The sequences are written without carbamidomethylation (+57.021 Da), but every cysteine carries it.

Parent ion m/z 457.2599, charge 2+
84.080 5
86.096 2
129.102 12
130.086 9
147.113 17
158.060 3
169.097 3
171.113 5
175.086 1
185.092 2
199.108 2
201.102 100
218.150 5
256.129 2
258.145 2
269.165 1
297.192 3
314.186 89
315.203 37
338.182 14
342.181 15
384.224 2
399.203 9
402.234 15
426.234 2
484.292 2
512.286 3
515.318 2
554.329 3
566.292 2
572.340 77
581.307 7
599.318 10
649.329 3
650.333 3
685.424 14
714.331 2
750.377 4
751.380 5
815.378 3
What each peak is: immonium K-NH3 at 84.080, immonium L/I at 86.096, y1-H2O at 129.102, y1-NH3 at 130.086, y1 at 147.113, internal PA at 169.097, internal LG at 171.113, internal SP at 185.092, a1 at 201.102, y2 at 218.150, internal SPA at 256.129, internal GLS at 258.145, y3-H2O at 297.192, a2 at 314.186, y3 at 315.203, b2 at 342.181, y4-H2O at 384.224, b3 at 399.203, y4 at 402.234, a4 at 484.292, b4 at 512.286, y5 at 515.318, y6-H2O at 554.329, y6 at 572.340, b5-H2O at 581.307, b5 at 599.318, y7 at 685.424
Top candidate: [Acetyl]-WLGLSPAK
Conf.: 85%
Runners-up: none
PTMs: acetylation on the N-terminus; Chemical formula: C44H68N10O11; Calculated mass: 912.5069 Da; Precursor mass error: -1.8 ppm; Backbone bonds with an ion: 7 of 7; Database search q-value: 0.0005; Measured neutral mass: 912.505 Da

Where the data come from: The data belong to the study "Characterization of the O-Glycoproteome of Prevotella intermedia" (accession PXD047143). Source organism: Prevotella intermedia ATCC 25611 = DSM 20706. Conditions of this sample: strain: ATCC 25611. The proteins underwent trypsin digestion. The mass spectrometer used for acquisition was Orbitrap Fusion Lumos.